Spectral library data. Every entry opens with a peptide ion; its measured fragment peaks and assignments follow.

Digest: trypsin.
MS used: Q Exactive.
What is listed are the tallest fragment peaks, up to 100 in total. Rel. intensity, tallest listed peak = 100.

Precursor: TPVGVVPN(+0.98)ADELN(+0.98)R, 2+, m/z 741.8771
(136.075,7)
(147.112,5)
(169.133,8) <int(PV-CO)>
(171.112,13) <a2>
(175.118,22) <y1>
(186.123,3)
(187.107,3)
(197.128,8) <int(PV)>
(199.107,14) <b2>
(199.180,3)
(201.123,4) <int(LN(+0.98)-CO)>
(211.143,2)
(229.118,3) <int(LN(+0.98))>
(240.133,2)
(254.149,8) <int(PVG)>
(256.165,6) <int(VGV)>
(258.144,2)
(272.172,3)
(280.165,5) <b3-H2O>
(298.175,11) <b3>
(325.222,6)
(327.202,2) <a4>
(337.185,3) <b4-H2O>
(353.217,13) <int(PVGV)>
(355.196,18) <b4>
(357.212,2)
(365.216,1)
(382.243,2)
(403.229,3) <y3>
(410.238,1)
(424.290,2)
(426.270,12) <a5>
(436.254,9) <b5-H2O>
(452.285,5) <int(PVGVV)>
(454.264,21) <b5>
(465.711,3) <y8++>
(508.312,1)
(525.338,6) <a6>
(532.271,12) <y4>
(535.322,6) <b6-H2O>
(553.333,8) <b6>
(647.295,1) <y5>
(647.422,1)
(691.350,2) <y13++>
(718.334,20) <y6>
(732.385,2)
(732.872,2) <precursor-H2O++>
(756.302,2)
(833.361,4) <y7>
(908.483,1)
(909.482,2)
(913.390,2) <y8-NH3>
(930.413,100) <y8>
(1029.481,36) <y9>
(1096.519,2)
(1128.549,9) <y10>
(1168.553,2) <y11-NH3>
(1185.571,41) <y11>
(1268.592,1)
(1284.639,14) <y12>
Confidence in the match: high

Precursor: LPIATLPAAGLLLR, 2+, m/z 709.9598
(133.086,29)
(136.076,25)
(147.113,9)
(173.092,5) <int(AT)>
(175.119,28) <y1>
(183.149,34) <a2>
(185.165,11)
(187.144,14) <int(TL-CO)>
(197.128,8) <int(TL-H2O)>
(199.180,8)
(201.123,15)
(211.144,25) <b2>
(213.160,4)
(215.139,10) <int(TL)>
(217.082,5)
(229.119,11)
(268.164,4)
(282.181,20) <int(PIA)>
(288.119,10)
(288.203,4) <y2>
(300.154,3)
(302.777,8)
(324.228,12) <b3>
(326.170,5)
(340.187,4)
(365.218,12)
(383.228,5) <int(PIAT)>
(389.217,3)
(395.264,5) <b4>
(407.266,3)
(478.304,9) <b5-H2O>
(495.165,4)
(496.314,10) <b5>
(591.385,3) <b6-H2O>
(713.463,4) <y7>
(785.357,4)
(800.501,4)
(810.519,100) <y8>
(918.028,3)
(923.602,17) <y9>
(1024.651,30) <y10>
(1049.557,3)
(1092.538,3)
(1095.689,38) <y11>
(1208.780,17) <y12>
Confidence in the match: high